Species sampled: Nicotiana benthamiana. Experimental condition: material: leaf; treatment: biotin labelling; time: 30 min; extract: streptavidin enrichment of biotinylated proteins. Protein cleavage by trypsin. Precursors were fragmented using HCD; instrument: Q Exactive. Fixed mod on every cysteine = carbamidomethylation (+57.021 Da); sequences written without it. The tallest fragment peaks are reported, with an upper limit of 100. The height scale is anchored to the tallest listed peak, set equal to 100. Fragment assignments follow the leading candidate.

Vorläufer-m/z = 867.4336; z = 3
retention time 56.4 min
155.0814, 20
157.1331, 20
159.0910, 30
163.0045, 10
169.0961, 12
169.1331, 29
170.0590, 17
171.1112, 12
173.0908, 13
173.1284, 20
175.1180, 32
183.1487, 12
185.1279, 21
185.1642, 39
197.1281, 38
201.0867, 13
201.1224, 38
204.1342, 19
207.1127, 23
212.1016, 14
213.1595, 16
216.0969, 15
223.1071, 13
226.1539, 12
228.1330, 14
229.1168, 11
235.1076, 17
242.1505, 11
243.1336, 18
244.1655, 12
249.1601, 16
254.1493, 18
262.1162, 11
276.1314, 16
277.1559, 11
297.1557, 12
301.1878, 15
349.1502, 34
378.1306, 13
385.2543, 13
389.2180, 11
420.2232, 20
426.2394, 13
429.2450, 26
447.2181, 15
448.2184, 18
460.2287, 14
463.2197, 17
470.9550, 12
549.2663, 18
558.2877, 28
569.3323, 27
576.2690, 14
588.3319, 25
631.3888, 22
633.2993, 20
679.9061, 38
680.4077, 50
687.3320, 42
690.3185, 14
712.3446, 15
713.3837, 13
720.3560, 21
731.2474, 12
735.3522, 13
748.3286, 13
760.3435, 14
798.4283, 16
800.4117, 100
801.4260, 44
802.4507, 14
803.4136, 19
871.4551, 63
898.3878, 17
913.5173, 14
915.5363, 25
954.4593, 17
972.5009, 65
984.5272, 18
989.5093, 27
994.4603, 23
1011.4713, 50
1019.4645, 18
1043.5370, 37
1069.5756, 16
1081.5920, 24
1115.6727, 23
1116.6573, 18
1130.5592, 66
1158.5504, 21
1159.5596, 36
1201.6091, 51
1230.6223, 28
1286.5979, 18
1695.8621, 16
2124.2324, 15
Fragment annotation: 244.1655 y2 | 301.1878 y3 | 429.2450 y5 | 558.2877 y6 | 687.3320 y7 | 800.4117 y8 | 871.4551 y9 | 972.5009 y10 | 1043.5370 y11 | 1130.5592 y12 | 1201.6091 y13 | 235.1076 b2 | 349.1502 b3 | 448.2184 b4 | 549.2663 b5 | 898.3878 b8 | 1011.4713 b9 | 1158.5504 b10 | 1286.5979 b11 | 226.1539 y2-H2O | 994.4603 b9-NH3 | 207.1127 a2 | 420.2232 a4 | 212.1016 int. GGP | 389.2180 int. LFQ | 463.2197 int. YADL
Candidates:
1. YANVTYADLFQLASATAIEEAGGPK [0.99]
Theoretical neutral mass: 2599.2806 Da | Share of listed intensity explained: 38% | Bond coverage: 19 of 24 | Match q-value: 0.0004 | Observed mass: 2599.279 Da